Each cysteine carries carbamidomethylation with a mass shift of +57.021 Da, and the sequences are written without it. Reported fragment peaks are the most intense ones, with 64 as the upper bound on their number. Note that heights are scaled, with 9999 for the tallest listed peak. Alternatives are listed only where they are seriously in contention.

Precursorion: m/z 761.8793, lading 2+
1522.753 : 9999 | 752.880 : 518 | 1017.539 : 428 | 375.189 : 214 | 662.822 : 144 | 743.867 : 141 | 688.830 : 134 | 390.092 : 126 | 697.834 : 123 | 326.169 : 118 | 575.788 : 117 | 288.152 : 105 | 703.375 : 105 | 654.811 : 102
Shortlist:
* SLSSMKGEREEAAK (0.90)
Mods: none | Molecular formula: C61H107N19O24S | Monoisotopic mass: 1521.7457 Da | Explained intensity: 92% | Source protein: 6-phosphogluconate dehydrogenase, decarboxylating (gnd, Q579X5) | Residues: 290-303 | Organism: Brucella abortus | Order not fixed by the main ion series: S1-S4, K6-E8, R9-A13
Peak labels:
1522.753 : 9999 = p | 752.880 : 518 = p-H2O 2+ | 1017.539 : 428 = y9 | 375.189 : 214 = b4 | 662.822 : 144 = n/a | 743.867 : 141 = n/a | 688.830 : 134 = b13 2+ | 390.092 : 126 = n/a | 697.834 : 123 = n/a | 326.169 : 118 = n/a | 575.788 : 117 = n/a | 288.152 : 105 = n/a | 703.375 : 105 = y6 | 654.811 : 102 = n/a

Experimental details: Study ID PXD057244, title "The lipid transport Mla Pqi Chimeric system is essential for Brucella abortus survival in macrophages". Sample species: Brucella abortus. The sample: material: cell lysate; extract: Strep-tag affinity pull-down of MpcA (MagStrep XT beads). The enzyme used for digestion was trypsin. Source instrument: timsTOF Pro.